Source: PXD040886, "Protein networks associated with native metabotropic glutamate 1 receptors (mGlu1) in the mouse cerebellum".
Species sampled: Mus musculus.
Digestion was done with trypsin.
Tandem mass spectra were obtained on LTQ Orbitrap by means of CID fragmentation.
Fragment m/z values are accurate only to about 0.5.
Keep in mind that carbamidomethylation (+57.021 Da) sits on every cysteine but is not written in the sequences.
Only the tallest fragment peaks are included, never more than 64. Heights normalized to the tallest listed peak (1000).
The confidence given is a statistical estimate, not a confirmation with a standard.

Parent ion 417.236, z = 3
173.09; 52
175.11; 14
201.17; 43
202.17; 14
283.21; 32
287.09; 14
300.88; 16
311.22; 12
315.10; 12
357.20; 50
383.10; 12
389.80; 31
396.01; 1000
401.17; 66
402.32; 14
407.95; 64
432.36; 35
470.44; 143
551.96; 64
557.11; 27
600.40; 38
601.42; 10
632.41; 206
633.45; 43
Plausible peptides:
* M[Oxidation]YIIIAKPER [secure]
PTMs: oxidation on M1; Monoisotopic mass: 1248.6900 Da; Bond coverage: 5 of 9; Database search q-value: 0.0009; Protein match: Metabotropic glutamate receptor 1 (Grm1, P97772); Organism: Mus musculus; Order not fixed by the main ion series: A6-K7, P8-R10
Peak labels:
| m/z | ion |
|---|---|
| 396.01 | a3+ |
| 632.41 | b5-H2O+ |
| 470.44 | y8++ |
| 401.17 | y3+ |
| 551.96 | y9++ |
| 357.20 | y6++ |
| 633.45 | b5-H2O+ isotope |
| 600.40 | y5+ |
| 283.21 | a2+ |
| 402.32 | y3+ isotope |
| 601.42 | y5+ isotope |